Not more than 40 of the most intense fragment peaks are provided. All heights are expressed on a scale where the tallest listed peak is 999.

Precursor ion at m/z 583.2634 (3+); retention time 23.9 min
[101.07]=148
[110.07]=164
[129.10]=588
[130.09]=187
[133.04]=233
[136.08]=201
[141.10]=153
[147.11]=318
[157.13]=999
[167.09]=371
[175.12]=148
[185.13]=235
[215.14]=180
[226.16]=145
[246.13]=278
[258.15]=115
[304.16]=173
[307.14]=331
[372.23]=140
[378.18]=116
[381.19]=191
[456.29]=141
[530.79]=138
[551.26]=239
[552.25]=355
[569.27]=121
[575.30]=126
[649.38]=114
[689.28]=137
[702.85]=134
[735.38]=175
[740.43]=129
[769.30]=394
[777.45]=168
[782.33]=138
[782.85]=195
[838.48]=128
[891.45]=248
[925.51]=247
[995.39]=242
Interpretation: AISVH[+57.0215]STPEGC[+57.0215]SSAC[+57.0215]K (medium, 70%)
Neutral mass: 1746.768 Da
Fragment annotation: imm H 110.07; y1-H2O 129.10; y1-NH3 130.09; imm C(cam) 133.04; y1 147.11; a2 157.13; b2 185.13; y2 307.14; y3 378.18; internal-SVH[+57.0215] 381.19; y5 552.25; y12++ 689.28; b7-H2O 735.38; y7 769.30; y14++ 782.33; y9 995.39

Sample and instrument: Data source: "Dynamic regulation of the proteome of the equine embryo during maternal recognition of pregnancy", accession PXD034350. Origin (species): Equus caballus. Sample details: material: embryo (conceptus). The digestion used trypsin. Precursors were fragmented using HCD; instrument: Q Exactive HF.